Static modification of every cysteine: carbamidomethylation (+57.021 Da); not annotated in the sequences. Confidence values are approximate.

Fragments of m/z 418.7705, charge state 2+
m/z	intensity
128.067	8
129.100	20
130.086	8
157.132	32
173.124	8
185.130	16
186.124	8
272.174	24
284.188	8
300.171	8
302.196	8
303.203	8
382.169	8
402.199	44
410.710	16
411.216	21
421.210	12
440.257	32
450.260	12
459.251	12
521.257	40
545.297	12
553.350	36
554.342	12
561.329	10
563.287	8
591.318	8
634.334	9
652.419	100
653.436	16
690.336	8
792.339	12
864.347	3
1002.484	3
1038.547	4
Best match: AIVLHGVK, 0.99
Formula: C39H69N11O9
Calculated monoisotopic mass: 835.5280 Da
Precursor error: -1.8 ppm
Intensity explained: 39%
Backbone bonds with an ion: 4 of 7
Measured neutral mass: 835.526 Da
Order not shown by the fragments: A1-I2, G6-K8
Annotated peaks: y1-NH3 = 130.086, a2 = 157.132, b2 = 185.130, y3 = 303.203, y4 = 440.257, y5 = 553.350, y6 = 652.419

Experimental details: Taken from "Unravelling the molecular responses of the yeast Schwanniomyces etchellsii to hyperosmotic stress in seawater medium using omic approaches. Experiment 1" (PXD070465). Conditions of this sample: organism: Schwanniomyces etchellsii; strain: CECT 11406; material: yeast cells. Proteins were subjected to digestion with trypsin. Spectrometer: TripleTOF 6600+.